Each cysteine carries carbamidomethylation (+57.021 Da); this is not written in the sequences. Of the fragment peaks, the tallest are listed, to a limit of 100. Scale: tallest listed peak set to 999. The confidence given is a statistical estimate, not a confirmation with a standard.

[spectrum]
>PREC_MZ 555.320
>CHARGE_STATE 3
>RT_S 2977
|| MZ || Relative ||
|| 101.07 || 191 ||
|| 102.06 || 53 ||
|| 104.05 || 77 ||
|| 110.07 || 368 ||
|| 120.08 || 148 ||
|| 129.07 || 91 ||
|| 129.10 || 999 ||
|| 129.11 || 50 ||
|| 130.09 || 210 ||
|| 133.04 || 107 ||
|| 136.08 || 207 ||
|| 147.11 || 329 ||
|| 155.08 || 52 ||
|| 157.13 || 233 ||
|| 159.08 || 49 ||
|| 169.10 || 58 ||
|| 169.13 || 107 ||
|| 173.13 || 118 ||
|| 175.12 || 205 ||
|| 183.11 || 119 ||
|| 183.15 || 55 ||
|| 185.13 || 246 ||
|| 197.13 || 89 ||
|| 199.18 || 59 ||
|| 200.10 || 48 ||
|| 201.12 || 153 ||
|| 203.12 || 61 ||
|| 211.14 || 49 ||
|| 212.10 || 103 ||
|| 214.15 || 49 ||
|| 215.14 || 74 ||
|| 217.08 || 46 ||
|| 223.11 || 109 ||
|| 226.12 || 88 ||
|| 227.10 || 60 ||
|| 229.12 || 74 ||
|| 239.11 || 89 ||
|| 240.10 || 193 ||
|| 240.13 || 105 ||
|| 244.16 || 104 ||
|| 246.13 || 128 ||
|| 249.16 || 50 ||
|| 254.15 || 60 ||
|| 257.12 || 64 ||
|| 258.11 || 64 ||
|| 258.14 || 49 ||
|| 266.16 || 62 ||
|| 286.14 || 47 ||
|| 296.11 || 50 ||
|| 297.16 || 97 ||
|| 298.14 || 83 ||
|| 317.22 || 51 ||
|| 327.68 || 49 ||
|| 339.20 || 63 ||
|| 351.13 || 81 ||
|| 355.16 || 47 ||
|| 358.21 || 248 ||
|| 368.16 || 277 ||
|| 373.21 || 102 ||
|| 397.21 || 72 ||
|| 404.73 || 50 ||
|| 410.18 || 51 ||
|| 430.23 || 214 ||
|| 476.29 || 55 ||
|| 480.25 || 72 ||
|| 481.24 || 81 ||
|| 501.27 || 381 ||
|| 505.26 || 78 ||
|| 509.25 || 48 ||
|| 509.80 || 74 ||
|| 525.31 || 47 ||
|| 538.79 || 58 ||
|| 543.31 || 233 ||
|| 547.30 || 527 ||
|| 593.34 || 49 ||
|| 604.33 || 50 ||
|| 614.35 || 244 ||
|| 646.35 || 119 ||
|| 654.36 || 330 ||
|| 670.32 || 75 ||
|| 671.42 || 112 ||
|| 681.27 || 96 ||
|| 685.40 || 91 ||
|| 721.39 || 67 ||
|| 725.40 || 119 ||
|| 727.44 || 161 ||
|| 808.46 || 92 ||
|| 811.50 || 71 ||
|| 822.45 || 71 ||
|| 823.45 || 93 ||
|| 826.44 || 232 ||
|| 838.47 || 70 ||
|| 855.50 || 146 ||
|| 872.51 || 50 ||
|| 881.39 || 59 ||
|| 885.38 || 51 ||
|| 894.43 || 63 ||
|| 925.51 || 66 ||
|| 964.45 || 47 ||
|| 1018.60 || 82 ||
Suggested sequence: KQEFLPLHKPEAVK (0.90)
PTMs: none; Monoisotopic mass: 1662.9457 Da; Backbone bonds with an ion: 6 of 13; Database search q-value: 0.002; Observed mass: 1662.938 Da
Annotation:
101.07 Imm-Q
102.06 Imm-E
110.07 Imm-H
120.08 b(2)-H2O 2+
129.10 y(1)-H2O
130.09 y(1)-NH3
147.11 y(1)
240.13 b(2)-NH3
298.14 internal PEA
317.22 y(3)
358.21 a(3)
397.21 internal PEAV
404.73 y(7) 2+
476.29 internal PLHK
509.80 y(9) 2+
525.31 y(5)-H2O
543.31 y(5)
646.35 b(5)
671.42 y(6)
725.40 b(6)-H2O
808.46 y(7)
838.47 b(7)-H2O
1018.60 y(9)

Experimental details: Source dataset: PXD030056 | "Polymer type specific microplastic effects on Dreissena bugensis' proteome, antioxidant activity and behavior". The specimen is from Dreissena rostriformis bugensis. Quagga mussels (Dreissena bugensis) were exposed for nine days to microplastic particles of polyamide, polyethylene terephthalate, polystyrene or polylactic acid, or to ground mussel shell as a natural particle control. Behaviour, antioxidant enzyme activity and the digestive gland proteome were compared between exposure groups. Sample details: material: digestive gland. Proteolytic enzyme: trypsin. Run on Q Exactive HF-X.